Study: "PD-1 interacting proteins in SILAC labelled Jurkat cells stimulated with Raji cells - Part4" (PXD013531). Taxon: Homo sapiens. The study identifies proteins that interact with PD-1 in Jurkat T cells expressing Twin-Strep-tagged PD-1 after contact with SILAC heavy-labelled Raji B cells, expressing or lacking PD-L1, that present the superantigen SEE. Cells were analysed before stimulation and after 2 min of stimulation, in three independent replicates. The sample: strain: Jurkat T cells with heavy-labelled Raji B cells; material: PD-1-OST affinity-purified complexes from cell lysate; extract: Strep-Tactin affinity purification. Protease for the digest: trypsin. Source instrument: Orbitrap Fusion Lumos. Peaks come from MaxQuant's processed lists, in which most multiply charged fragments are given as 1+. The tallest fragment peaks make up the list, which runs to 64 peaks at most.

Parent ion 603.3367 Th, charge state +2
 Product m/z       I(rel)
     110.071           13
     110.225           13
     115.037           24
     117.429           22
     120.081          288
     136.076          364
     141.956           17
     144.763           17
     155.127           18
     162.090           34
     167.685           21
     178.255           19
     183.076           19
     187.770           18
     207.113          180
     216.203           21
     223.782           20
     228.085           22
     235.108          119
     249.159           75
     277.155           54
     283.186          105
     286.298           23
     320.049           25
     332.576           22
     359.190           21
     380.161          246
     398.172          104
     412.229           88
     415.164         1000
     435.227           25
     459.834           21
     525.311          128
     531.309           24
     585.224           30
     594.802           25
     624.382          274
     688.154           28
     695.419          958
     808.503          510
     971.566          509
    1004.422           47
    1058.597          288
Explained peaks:
  155.127 y1 +K[+8.0142]
  283.186 y3 +GA
  412.229 y4 +E
  525.311 y5 +I
  624.382 y6 +V
  695.419 y7 +A
  808.503 y8 +L
  971.566 y9 +Y
  1058.597 y10 +S
  235.108 b2 +FS
  398.172 b3 +Y
  380.161 b3-H2O
  207.113 a2
  249.159 int(YL-CO)
  277.155 int(YL)
  435.227 int(SYLA)
  120.081 F immonium
  136.076 Y immonium
Ranking:
1) FSYLAVIEGAK[+8.0142]	high, 99%
Molecular formula: C51[13C]6H88N10[15N]2O16
Calculated monoisotopic mass: 1204.6583 Da
Mass error: +0.4 ppm
Share of listed intensity explained: 74%
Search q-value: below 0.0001
Protein: Tyrosine-protein phosphatase non-receptor type 1 (PTPN1, P18031)
Protein's organism: Homo sapiens